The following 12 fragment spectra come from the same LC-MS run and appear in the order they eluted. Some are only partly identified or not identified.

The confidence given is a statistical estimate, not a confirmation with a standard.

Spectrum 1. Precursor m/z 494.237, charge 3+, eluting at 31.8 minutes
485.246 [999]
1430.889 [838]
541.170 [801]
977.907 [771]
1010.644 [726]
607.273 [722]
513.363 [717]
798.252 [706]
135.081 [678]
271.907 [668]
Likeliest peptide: RAGAEISSTNNGM[Oxidation]R via the M+1 peak (prob. 60%)
Peak annotations:
- 485.246: b5
- 607.273: y5

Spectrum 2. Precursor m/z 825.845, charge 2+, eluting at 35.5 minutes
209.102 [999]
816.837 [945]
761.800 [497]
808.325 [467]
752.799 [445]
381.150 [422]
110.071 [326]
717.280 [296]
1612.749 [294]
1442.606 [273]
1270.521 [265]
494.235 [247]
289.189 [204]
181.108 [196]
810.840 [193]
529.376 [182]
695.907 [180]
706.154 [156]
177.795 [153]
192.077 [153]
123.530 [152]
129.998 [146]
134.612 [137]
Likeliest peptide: AHGDLSENAEYHAAK with a calcium ion in place of two protons (+37.947 Da) (unlocalised) (prob. 40%)
Peak annotations:
- 209.102: b2
- 816.837: p-H2O^2
- 752.799: b14^2
- 381.150: b4
- 110.071: Imm-H
- 717.280: b13^2
- 1442.606: y13
- 1270.521: y11
- 494.235: b5
- 289.189: y3
- 181.108: a2

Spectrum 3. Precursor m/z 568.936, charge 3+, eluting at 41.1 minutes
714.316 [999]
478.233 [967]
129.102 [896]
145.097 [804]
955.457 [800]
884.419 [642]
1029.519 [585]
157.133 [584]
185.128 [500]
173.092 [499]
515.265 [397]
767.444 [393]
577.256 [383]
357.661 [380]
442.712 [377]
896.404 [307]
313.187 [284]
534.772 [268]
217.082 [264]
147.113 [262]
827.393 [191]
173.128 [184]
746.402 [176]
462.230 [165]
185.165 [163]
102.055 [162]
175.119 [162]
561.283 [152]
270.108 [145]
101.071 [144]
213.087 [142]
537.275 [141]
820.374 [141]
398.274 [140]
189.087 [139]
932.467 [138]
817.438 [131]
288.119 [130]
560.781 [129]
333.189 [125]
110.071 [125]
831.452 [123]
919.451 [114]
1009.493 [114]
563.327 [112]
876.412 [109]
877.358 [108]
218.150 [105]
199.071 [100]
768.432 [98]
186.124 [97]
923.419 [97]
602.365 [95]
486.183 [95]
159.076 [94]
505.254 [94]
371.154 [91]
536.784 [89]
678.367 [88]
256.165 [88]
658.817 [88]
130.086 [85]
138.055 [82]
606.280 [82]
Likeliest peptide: TASEASEPDADDIK[Carbamidomethyl]AK (prob. 65%)
Peak annotations:
- 129.102: y1-H2O
- 145.097: a2
- 1029.519: y9
- 173.092: b2
- 515.265: y9^2
- 147.113: y1
- 746.402: y6
- 102.055: Imm-E
- 270.108: internal-ASE-H2O
- 932.467: y8
- 817.438: y7
- 288.119: internal-ASE
- 218.150: y2
- 371.154: b4-H2O
- 658.817: y12^2
- 130.086: y1-NH3

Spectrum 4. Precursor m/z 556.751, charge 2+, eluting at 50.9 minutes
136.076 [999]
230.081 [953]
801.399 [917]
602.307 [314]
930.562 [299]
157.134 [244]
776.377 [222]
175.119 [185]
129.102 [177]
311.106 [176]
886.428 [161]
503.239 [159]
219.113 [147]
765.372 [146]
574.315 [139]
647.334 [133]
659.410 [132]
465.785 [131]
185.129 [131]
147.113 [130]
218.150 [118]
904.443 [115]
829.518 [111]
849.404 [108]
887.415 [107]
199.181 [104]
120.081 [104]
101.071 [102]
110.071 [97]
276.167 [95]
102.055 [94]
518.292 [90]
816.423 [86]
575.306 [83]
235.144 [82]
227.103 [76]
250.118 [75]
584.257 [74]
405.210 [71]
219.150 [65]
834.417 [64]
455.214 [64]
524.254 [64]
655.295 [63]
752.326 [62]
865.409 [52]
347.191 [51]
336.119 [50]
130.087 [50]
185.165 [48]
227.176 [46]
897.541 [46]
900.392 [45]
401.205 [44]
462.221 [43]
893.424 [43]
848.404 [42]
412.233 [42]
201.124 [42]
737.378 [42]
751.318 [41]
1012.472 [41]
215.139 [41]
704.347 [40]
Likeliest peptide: YM[Oxidation]PEIDEAK via the M+1 peak (prob. 99%)
Peak annotations:
- 136.076: Imm-Y
- 801.399: y7
- 129.102: y1-H2O
- 311.106: b2
- 147.113: y1
- 218.150: y2
- 102.055: Imm-E
- 575.306: y5
- 584.257: internal-PEIDE
- 455.214: internal-PEID
- 524.254: p-CH4SO^2
- 655.295: internal-PEIDEA
- 347.191: y3
- 130.087: y1-NH3
- 401.205: y7^2
- 462.221: y4
- 201.124: y2-NH3
- 704.347: y6

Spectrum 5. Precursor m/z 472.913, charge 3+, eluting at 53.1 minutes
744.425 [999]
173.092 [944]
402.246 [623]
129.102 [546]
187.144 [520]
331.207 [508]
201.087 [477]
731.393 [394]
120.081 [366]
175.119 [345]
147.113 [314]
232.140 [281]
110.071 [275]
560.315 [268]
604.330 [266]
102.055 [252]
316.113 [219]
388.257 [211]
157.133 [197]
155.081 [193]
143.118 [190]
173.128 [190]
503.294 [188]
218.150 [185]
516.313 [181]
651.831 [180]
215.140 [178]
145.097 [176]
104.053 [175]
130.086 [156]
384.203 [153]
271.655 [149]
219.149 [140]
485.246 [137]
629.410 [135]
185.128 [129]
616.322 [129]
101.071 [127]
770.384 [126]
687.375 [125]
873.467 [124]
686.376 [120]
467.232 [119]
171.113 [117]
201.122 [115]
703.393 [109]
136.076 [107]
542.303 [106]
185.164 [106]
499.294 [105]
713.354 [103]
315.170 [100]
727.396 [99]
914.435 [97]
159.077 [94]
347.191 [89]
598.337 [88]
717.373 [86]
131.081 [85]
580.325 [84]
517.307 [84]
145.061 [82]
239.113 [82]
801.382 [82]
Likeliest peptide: FVHTLN[Deamidated]GSGTAVGR (prob. 99%)
Peak annotations:
- 402.246: y4
- 331.207: y3
- 120.081: Imm-F
- 175.119: y1
- 232.140: y2
- 110.071: Imm-H
- 560.315: y6
- 503.294: y5
- 384.203: b3
- 271.655: y6-H2O^2
- 219.149: a2
- 485.246: b4
- 770.384: b7
- 467.232: p-NH3^3
- 542.303: y6-H2O
- 713.354: b6
- 315.170: y7-H2O^2
- 914.435: b9
- 598.337: b5
- 580.325: b5-H2O
- 801.382: y9-H2O

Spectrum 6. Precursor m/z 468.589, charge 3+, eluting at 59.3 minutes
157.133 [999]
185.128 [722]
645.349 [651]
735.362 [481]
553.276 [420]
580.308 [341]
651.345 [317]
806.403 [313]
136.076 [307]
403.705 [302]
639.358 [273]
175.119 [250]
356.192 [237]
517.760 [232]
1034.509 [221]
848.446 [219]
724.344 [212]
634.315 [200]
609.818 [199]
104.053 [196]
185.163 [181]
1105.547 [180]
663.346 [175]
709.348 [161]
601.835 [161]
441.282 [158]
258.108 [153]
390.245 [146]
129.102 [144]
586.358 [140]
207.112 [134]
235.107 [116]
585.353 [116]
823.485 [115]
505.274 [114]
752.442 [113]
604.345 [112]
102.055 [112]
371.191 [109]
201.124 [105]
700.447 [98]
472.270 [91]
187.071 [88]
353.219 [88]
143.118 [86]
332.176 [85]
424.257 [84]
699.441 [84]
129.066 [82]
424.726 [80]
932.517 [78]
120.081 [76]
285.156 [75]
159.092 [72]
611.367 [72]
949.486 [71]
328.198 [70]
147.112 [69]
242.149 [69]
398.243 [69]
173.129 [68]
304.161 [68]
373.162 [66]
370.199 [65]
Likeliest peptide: LAIAGELTEDSRK via the M+1 peak (prob. 99%)
Peak annotations:
- 157.133: a2
- 185.128: b2
- 735.362: y6
- 553.276: y10^2
- 517.760: y9^2
- 1034.509: y9
- 848.446: y7
- 634.315: y5
- 609.818: y11^2
- 1105.547: y10
- 258.108: internal-AGE
- 390.245: y3
- 129.102: y1-H2O
- 505.274: y4
- 102.055: Imm-E
- 371.191: internal-IAGE
- 187.071: internal-GE
- 129.066: internal-AG
- 424.726: y7^2
- 147.112: y1
- 242.149: internal-IAG

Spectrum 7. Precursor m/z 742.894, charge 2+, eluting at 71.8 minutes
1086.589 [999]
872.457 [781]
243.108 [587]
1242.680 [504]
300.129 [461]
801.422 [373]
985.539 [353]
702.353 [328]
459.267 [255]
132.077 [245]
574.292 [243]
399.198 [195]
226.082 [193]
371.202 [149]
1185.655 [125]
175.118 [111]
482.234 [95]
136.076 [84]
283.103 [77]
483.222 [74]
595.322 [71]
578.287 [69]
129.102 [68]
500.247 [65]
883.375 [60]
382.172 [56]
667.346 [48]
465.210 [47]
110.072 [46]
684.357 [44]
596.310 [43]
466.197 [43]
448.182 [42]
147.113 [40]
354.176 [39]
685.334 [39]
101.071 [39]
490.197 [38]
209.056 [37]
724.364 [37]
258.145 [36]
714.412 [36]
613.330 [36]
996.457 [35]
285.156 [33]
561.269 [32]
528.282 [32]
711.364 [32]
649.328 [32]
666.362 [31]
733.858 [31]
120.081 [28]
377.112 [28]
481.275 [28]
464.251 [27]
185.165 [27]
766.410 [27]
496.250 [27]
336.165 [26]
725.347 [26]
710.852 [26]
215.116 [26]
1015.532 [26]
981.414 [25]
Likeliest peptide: NQGVTIAVQN[Deamidated]GGGLR (prob. 99%)
Peak annotations:
- 1086.589: y11
- 872.457: y9
- 243.108: b2
- 1242.680: y13
- 300.129: b3
- 801.422: y8
- 985.539: y10
- 702.353: y7
- 459.267: y5
- 574.292: y6
- 399.198: b4
- 226.082: b2-NH3
- 371.202: a4
- 1185.655: y12
- 175.118: y1
- 482.234: b5-H2O
- 283.103: b3-NH3
- 483.222: b5-NH3
- 595.322: b6-H2O
- 500.247: b5
- 382.172: b4-NH3
- 667.346: b7-NH3
- 101.071: Imm-Q
- 258.145: internal-GVT
- 613.330: b6
- 285.156: internal-QGV
- 666.362: b7-H2O
- 766.410: b8-NH3
- 215.116: a2

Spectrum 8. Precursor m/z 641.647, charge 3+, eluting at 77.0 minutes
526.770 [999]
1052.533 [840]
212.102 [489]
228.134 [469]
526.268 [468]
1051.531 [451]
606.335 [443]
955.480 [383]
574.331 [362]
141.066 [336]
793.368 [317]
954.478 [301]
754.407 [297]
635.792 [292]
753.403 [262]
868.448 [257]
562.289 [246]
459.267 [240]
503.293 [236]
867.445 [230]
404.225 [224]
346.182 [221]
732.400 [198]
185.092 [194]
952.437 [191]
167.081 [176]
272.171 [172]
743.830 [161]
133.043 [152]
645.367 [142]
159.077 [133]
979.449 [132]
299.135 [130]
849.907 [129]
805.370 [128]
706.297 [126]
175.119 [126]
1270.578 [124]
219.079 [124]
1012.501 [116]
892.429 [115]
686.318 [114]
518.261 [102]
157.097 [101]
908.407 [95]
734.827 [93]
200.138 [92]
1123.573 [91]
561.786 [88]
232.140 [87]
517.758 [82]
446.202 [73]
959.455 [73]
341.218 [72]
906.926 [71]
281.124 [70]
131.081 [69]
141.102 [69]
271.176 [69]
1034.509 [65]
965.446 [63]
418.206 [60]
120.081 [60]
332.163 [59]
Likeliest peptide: GAGLTLAC[Carbamidomethyl]GSAAC[Carbamidomethyl]SAAVSAAR via the M+1 peak (prob. 90%)
Peak annotations:
- 574.331: y6
- 503.293: y5
- 404.225: y4
- 732.400: y8
- 133.043: Imm-C(cam)
- 645.367: y7
- 175.119: y1
- 892.429: y9
- 518.261: y11^2 13C
- 517.758: y11^2
- 959.455: b11
- 1034.509: y11

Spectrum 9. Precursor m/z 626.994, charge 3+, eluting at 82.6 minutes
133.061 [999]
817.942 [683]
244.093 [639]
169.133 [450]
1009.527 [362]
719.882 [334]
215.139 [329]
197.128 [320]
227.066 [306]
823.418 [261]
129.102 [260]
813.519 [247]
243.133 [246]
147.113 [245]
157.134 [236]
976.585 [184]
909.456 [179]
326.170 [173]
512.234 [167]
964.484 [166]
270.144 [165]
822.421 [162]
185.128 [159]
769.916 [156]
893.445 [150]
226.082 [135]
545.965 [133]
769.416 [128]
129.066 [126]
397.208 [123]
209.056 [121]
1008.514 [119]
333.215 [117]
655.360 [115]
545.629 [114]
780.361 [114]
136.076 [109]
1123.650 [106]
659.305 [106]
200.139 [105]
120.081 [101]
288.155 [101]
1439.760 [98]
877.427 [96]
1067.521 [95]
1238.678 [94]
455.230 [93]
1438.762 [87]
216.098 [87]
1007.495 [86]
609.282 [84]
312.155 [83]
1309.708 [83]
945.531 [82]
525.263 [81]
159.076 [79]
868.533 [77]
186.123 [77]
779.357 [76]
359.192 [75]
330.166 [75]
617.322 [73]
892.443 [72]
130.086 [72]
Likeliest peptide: DQPVEADFYGKPVVSVK via the M+1 peak (prob. 99%)
Peak annotations:
- 817.942: y15^2
- 244.093: b2
- 719.882: y13^2
- 227.066: b2-NH3
- 129.102: y1-H2O
- 813.519: y8
- 147.113: y1
- 976.585: y9
- 326.170: internal-PVE
- 512.234: internal-PVEAD
- 769.916: y14^2 13C
- 226.082: b2-H2O
- 545.965: y15^3 13C
- 769.416: y14^2
- 397.208: internal-PVEA
- 333.215: y3
- 655.360: y12^2
- 545.629: y15^3
- 136.076: Imm-Y
- 1123.650: y10
- 659.305: internal-PVEADF
- 120.081: Imm-F
- 1439.760: y13 13C
- 1238.678: y11
- 1438.762: y13
- 216.098: a2
- 1309.708: y12
- 130.086: y1-NH3

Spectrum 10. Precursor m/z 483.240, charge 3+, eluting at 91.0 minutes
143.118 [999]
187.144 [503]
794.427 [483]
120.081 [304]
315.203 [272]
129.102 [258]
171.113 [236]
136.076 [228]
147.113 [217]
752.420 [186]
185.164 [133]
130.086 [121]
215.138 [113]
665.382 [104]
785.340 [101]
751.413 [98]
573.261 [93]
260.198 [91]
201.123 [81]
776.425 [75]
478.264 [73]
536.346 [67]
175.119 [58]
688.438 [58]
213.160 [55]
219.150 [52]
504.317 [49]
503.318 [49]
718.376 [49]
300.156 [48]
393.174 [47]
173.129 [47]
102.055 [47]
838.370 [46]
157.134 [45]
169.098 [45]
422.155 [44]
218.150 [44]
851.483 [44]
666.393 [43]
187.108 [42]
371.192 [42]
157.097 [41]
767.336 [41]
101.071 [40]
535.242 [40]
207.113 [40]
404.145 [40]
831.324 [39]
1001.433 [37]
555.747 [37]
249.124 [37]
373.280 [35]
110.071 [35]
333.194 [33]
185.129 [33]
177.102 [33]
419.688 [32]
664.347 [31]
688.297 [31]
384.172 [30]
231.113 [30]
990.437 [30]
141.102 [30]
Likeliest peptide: TITVTFPADYPAK with an aluminium ion in place of three protons (+23.958 Da) (unlocalised) (prob. 90%)
Peak annotations:
- 187.144: a2
- 120.081: Imm-F
- 315.203: y3
- 129.102: y1-H2O
- 136.076: Imm-Y
- 147.113: y1
- 130.086: y1-NH3
- 215.138: b2
- 785.340: y7
- 201.123: y2-NH3
- 478.264: y4
- 393.174: y7^2
- 218.150: y2
- 767.336: y7-H2O
- 384.172: y7-H2O^2

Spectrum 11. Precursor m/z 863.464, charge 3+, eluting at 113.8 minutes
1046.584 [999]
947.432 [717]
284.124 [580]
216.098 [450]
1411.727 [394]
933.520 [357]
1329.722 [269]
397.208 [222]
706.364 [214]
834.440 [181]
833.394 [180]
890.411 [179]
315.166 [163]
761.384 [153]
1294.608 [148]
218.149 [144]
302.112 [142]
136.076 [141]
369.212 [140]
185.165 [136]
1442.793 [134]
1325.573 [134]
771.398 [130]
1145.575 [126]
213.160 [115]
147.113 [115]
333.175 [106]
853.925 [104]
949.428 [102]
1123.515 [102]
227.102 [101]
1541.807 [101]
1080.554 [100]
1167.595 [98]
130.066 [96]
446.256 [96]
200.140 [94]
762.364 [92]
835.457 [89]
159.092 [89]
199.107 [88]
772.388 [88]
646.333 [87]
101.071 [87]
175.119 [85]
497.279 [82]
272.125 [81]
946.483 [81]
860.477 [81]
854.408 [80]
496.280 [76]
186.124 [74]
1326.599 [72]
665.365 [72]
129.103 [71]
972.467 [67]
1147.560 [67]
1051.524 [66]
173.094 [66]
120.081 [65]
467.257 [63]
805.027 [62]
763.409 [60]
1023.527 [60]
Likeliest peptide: NVVIDHGVVIPEGLVVGEDAELDAK via the M+1 peak (prob. 99%)
Peak annotations:
- 1046.584: b10
- 947.432: y9
- 284.124: internal-PEG
- 933.520: b9
- 1329.722: b13
- 397.208: internal-IPEG
- 834.440: b8
- 890.411: y8
- 315.166: y3-H2O
- 218.149: y2
- 185.165: internal-VI-CO
- 1442.793: b14
- 771.398: y15^2
- 1145.575: y11
- 213.160: internal-VI
- 147.113: y1
- 333.175: y3
- 227.102: internal-PE
- 446.256: y4
- 200.140: y2-H2O
- 199.107: internal-PE-CO
- 646.333: y6
- 186.124: a2
- 665.365: b13^2
- 129.103: y1-H2O
- 467.257: b9^2

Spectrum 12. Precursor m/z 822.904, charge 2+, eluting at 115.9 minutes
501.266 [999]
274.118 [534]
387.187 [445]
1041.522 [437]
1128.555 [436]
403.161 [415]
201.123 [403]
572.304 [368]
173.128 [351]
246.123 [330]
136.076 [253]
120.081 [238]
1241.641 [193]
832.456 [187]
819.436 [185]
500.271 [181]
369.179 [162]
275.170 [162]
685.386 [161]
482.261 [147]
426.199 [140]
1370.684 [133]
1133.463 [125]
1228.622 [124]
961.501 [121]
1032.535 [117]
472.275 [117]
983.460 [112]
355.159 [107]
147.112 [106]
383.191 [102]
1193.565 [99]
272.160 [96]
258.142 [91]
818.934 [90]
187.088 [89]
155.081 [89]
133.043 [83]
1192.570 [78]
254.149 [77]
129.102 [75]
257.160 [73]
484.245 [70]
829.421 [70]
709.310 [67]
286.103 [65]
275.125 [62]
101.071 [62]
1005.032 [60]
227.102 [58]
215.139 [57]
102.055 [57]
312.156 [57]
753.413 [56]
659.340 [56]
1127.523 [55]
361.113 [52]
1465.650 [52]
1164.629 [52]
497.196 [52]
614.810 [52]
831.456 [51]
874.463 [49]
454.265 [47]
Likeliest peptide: SWEISPDGLTYTFK via the M+1 peak (prob. 90%)
Peak annotations:
- 274.118: b2
- 387.187: internal-DGLT
- 1041.522: y9
- 1128.555: y10
- 403.161: b3
- 246.123: a2
- 136.076: Imm-Y
- 120.081: Imm-F
- 1241.641: y11
- 1370.684: y12
- 147.112: y1
- 383.191: internal-PDGL
- 272.160: internal-GLT
- 254.149: internal-GLT-H2O
- 129.102: y1-H2O
- 102.055: Imm-E
- 659.340: y5

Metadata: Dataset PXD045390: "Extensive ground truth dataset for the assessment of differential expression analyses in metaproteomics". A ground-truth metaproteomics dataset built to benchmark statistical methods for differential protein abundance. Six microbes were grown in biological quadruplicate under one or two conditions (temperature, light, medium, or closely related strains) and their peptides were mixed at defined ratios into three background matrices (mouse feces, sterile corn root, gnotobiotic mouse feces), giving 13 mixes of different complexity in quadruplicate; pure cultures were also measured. Enzyme used for proteolysis: trypsin. Acquisition details: instrument Orbitrap Exploris 480, fragmentation HCD.